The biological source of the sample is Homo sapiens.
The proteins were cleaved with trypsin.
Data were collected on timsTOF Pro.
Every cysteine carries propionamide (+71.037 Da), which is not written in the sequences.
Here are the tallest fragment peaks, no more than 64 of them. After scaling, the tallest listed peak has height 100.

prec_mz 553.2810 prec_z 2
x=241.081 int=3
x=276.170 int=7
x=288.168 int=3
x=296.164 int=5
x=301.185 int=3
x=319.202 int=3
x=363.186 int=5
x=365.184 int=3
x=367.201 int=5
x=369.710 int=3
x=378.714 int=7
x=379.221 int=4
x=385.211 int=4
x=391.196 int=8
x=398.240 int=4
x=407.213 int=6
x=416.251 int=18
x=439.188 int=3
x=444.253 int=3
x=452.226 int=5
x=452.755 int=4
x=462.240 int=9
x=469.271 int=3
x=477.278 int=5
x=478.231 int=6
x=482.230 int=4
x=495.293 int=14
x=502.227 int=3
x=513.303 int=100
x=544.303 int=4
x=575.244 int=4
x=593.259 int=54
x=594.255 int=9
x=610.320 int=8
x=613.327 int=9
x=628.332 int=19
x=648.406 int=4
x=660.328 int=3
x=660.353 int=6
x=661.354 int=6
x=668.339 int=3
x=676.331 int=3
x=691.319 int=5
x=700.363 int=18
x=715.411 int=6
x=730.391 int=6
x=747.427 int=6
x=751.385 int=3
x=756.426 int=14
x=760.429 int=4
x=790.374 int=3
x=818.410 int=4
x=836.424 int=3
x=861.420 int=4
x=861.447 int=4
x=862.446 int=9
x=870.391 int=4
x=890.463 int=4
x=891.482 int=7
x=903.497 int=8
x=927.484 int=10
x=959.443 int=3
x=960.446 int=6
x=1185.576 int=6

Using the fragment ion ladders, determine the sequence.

In neutral form, the 2+ precursor at m/z 553.2810 has a mass of 1104.547 Da.

y series | from C-terminus | start H2O + H+ (19.018):
y? 319.202: +300.184 = a gap, left open
y? 416.251: +97.049 = P
y? 513.303: +97.052 = P
y? 628.332: +115.029 = D
y? 756.426: +128.094 = K
y? 903.497: +147.071 = F
Final y -> MH+: 202.06 = tentatively A + M, or D + S, order unknown

b ions read from the N-terminal end; the starting point is a proton (1.007):
b? 478.231: +477.224 = a gap, left open
b? 593.259: +115.028 = D
b? 959.443: +366.184 = a gap, left open
Interval from the last b ion to the full peptide (MH+ less H2O): 128.10 = K

Joining the ladders at b 959.443 and y 319.202: 172.08 = tentatively A + T, order unknown

Result: (202.06 Da)FKDPP(172.08 Da)K, incomplete where a mass is shown.

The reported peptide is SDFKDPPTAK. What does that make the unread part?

202.06 = SD (calculated 202.059)
172.08 = TA (calculated 172.085)
Calculated mass 1104.545 Da; observed 1104.547 Da.

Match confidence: 99%
Annotation: 276.17 [int FK], 301.19 [y3-H2O], 319.20 [y3], 367.20 [int PPTA], 369.71 [y7-H2O++], 378.71 [y7++], 391.20 [int DFK], 398.24 [y4-H2O], 416.25 [y4], 478.23 [b4], 495.29 [y5-H2O], 513.30 [y5], 575.24 [b5-H2O], 593.26 [b5], 610.32 [y6-H2O], 628.33 [y6], 756.43 [y7], 870.39 [b8-H2O], 903.50 [y8], 959.44 [b9]